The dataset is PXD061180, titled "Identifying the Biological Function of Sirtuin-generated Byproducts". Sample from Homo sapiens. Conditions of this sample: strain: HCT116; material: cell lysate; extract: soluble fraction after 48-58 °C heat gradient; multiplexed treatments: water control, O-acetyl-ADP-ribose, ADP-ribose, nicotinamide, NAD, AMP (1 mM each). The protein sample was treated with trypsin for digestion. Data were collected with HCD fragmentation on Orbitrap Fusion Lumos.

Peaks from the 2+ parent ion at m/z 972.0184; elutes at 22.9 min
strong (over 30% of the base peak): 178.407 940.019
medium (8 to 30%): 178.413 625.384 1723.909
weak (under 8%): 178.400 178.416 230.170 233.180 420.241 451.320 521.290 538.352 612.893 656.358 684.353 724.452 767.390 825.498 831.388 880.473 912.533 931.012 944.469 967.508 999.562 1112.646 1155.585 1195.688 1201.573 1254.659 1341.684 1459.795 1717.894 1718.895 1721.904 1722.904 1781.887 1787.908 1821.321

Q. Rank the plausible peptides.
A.
1) [TMTpro]-DTYM[Oxidation]LSSTVSSK[TMTpro] | confident

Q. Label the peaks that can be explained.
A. parent-CH4SO++ at 940.02 | y3 at 625.38 | b1 at 420.24 | y7 at 999.56 | a3 at 656.36 | y1 at 451.32 | b3 at 684.35 | y4 at 724.45 | y2 at 538.35 | b4 at 831.39 | b4-CH4SO at 767.39 | y6 at 912.53 | b2 at 521.29 | y8 at 1112.65 | b8-CH4SO at 1155.59 | y11-CH4SO at 1459.80 | y9-CH4SO at 1195.69 | b6-CH4SO at 967.51 | y5 at 825.50 | b8-H2O at 1201.57 | b5 at 944.47 | b10-CH4SO at 1341.68 | b9-CH4SO at 1254.66 | b5-CH4SO at 880.47

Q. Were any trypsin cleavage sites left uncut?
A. No site was missed.

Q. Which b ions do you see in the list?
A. b1, b2, b3, b4 and b5.

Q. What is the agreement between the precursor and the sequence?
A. The theoretical value, m/z 972.0180, yields a relative error of +0.4 ppm.

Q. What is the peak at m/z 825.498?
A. m/z 825.498, ion y5, the last 5 residues (TVSSK), charge 1+.